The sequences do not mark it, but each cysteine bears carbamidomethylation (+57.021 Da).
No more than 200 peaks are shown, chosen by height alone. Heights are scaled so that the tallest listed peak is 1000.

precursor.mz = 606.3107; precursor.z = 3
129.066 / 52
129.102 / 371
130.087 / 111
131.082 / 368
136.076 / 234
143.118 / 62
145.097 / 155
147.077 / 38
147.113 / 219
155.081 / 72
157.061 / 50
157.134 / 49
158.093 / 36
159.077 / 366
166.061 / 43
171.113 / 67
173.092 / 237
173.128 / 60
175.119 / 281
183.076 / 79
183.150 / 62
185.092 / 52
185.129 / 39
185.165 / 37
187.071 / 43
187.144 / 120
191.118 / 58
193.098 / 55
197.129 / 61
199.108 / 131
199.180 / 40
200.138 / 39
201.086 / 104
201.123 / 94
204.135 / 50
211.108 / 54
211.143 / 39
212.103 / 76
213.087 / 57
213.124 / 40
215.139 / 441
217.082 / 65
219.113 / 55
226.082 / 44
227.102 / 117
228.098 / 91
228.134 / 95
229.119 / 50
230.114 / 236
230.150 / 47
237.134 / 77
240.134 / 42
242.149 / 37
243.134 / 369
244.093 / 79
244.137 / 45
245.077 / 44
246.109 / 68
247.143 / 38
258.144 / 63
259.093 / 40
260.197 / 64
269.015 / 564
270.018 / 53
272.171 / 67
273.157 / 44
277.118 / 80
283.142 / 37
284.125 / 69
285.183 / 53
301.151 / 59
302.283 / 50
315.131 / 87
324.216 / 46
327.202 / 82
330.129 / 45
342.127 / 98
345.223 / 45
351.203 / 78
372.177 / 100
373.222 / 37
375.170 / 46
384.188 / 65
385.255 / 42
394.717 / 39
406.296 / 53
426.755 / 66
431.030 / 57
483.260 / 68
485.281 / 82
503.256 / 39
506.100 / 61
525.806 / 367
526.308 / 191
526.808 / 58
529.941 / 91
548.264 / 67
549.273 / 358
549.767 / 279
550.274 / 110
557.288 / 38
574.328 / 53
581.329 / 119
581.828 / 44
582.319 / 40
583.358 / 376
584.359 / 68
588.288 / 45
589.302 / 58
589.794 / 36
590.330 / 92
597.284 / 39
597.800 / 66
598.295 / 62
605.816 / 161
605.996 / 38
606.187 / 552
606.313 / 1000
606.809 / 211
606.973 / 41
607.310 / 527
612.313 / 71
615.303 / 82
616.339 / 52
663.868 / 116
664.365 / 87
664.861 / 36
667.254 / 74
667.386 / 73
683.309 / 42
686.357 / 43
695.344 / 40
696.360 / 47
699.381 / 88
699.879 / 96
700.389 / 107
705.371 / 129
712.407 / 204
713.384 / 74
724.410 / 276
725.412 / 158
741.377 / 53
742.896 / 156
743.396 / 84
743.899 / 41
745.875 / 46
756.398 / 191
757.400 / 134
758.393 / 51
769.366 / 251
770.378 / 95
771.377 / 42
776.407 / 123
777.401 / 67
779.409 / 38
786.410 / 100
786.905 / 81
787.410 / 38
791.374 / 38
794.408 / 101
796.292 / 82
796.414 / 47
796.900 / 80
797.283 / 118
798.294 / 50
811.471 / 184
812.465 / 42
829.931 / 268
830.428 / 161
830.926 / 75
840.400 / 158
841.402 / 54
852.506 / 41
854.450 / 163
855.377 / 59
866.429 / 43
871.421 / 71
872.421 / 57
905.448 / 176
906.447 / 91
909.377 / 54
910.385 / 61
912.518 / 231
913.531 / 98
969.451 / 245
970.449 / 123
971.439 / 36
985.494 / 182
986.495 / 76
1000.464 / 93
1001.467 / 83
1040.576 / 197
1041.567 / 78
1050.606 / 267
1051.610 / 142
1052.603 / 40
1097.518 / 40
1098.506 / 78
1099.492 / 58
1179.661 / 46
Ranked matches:
#1 SASSSAFEPTKGPNAPLR, probability 0.99
Chemical formula: C78H125N23O27
Theoretical neutral mass: 1815.9115 Da
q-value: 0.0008
Source protein: Delta-aminolevulinic acid dehydratase (ALAD, D8LEC7)
Residues: 59-76
Protein's organism: Ectocarpus siliculosus
Precursor neutral mass: 1815.910 Da
Peptide ends: one end was not made by the enzyme
Residues the ladder does not order: S1-A2, P9-T10, P13-A15, P16-L17
Fragment matches: y1 = 175.119; y3 = 385.255; y6 = 667.386; y7 = 724.410; y8 = 852.506; y8 2+ = 426.755; y10 = 1050.606; y10 2+ = 525.806; y11 2+ = 590.330; y12 2+ = 663.868; y13 2+ = 699.381; y14 2+ = 742.896; y15 2+ = 786.410; y16 2+ = 829.931; b2 = 159.077; b3 = 246.109; y1-NH3 = 158.093; y15-H2O 2+ = 777.401; b3-H2O = 228.098; b4-H2O = 315.131; a2 = 131.082; parent 3+ = 606.313; int. PNA = 283.142; int. PTK = 327.202; y10 2+ isotope = 526.308; y10 2+ 2nd isotope = 526.808; y12 2+ isotope = 664.365; y12 2+ 2nd isotope = 664.861; y13 2+ isotope = 699.879; y7 isotope = 725.412; y14 2+ isotope = 743.396; y14 2+ 2nd isotope = 743.899; y15 2+ isotope = 786.905; y15 2+ 2nd isotope = 787.410; y16 2+ isotope = 830.428; y16 2+ 2nd isotope = 830.926; y10 isotope = 1051.610

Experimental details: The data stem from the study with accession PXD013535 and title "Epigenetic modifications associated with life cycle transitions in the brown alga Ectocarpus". organism=Ectocarpus siliculosus. Proteolytic enzyme: trypsin. Note that the data were acquired on Q Exactive HF-X with HCD fragmentation.